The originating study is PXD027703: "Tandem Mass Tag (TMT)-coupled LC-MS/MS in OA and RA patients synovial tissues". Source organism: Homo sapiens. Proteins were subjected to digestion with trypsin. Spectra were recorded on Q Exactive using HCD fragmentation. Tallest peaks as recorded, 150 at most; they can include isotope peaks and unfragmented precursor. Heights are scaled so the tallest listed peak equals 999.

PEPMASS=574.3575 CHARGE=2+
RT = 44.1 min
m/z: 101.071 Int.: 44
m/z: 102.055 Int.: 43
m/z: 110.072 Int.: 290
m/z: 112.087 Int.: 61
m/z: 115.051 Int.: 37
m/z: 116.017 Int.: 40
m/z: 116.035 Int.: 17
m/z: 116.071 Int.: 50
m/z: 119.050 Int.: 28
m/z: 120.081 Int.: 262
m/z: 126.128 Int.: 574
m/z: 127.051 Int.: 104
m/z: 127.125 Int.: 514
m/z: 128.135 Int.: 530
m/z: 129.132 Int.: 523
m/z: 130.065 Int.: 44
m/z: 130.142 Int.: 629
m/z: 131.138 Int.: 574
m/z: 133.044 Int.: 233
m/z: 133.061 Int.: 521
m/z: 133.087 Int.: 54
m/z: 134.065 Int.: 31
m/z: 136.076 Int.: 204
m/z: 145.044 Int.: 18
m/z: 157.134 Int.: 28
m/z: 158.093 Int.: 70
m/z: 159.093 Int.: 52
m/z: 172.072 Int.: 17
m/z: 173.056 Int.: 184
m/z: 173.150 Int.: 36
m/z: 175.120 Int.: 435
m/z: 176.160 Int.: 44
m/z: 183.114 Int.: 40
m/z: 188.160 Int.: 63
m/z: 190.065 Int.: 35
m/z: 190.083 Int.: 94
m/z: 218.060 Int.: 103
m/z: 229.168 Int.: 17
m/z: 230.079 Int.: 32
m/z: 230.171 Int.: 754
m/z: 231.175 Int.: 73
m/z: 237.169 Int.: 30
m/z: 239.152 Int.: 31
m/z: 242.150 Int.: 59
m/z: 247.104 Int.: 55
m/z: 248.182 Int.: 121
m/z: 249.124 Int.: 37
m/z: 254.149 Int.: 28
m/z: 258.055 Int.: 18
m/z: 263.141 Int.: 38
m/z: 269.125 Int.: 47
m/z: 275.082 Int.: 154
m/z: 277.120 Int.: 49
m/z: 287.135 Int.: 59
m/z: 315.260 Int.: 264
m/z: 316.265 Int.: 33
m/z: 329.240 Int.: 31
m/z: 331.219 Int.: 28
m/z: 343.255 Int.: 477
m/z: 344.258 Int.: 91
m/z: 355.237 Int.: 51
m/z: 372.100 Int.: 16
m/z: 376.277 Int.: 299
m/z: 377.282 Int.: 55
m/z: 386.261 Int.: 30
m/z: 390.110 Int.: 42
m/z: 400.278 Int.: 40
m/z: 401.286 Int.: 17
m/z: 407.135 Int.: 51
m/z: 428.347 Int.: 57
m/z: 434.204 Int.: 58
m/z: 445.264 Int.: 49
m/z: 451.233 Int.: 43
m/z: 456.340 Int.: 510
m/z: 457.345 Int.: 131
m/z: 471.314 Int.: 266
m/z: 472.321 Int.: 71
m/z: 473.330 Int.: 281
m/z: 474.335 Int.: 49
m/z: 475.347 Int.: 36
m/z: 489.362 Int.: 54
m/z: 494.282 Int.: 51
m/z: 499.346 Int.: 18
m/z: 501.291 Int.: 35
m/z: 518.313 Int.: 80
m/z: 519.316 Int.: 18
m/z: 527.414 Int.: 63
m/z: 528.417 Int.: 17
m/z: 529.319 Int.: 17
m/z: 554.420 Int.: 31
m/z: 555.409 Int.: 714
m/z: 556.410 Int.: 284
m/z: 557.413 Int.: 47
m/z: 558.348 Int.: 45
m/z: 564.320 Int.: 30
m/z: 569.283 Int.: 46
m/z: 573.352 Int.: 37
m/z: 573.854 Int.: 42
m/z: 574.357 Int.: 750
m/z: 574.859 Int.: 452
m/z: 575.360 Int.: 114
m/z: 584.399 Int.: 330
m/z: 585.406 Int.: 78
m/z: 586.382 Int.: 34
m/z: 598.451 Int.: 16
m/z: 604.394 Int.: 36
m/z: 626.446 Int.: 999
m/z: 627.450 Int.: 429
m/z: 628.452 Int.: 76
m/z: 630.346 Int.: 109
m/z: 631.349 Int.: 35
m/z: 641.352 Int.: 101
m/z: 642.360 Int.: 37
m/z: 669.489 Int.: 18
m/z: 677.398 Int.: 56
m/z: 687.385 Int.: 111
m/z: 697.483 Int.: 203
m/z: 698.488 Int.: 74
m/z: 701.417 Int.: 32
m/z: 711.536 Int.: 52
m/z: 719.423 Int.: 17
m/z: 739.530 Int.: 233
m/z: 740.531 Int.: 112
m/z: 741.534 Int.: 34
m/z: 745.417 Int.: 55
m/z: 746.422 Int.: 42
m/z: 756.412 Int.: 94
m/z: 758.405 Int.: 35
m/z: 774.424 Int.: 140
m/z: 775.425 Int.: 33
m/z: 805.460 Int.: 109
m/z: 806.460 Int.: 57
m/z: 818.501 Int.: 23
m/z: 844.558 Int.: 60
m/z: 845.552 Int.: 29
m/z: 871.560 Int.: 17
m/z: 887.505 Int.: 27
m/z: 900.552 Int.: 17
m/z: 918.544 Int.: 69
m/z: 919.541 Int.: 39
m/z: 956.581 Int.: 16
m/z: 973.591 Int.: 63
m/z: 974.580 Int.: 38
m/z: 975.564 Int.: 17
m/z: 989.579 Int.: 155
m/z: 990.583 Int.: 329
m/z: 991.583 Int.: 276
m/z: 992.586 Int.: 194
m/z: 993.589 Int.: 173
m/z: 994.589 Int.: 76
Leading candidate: (tmt)-IQLIFER, probability 99%
PTMs: a TMT 6/10/11-plex tag on the N-terminus
Formula: C51[13C]4H91N12[15N]O13
Precursor mass error: +3.5 ppm
Share of listed intensity explained: 45%
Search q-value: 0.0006
Organism: Homo sapiens
Observed mass: 1146.700 Da
Identified fragments:
m/z 175.120: y1
m/z 451.233: y3
m/z 564.320: y4
m/z 677.398: y5
m/z 805.460: y6
m/z 343.255: b1
m/z 471.314: b2
m/z 584.399: b3
m/z 697.483: b4
m/z 844.558: b5
m/z 973.591: b6
m/z 158.093: y1-NH3
m/z 287.135: y2-NH3
m/z 434.204: y3-NH3
m/z 315.260: a1
m/z 669.489: a4
m/z 574.357: p++
m/z 355.237: QLI internal
m/z 101.071: Imm-Q
m/z 102.055: Imm-E
m/z 112.087: Imm-R-NH3
m/z 120.081: Imm-F
m/z 230.171: cleaved tag
m/z 126.128: reporter ion
m/z 127.125: reporter ion
m/z 128.135: reporter ion
m/z 129.132: reporter ion
m/z 130.142: reporter ion
m/z 131.138: reporter ion
m/z 231.175: cleaved tag M+1
m/z 316.265: a1 M+1
m/z 344.258: b1 M+1
m/z 472.321: b2 M+1
m/z 574.859: p++ M+1
m/z 575.360: p++ M+2
m/z 585.406: b3 M+1
m/z 698.488: b4 M+1
m/z 806.460: y6 M+1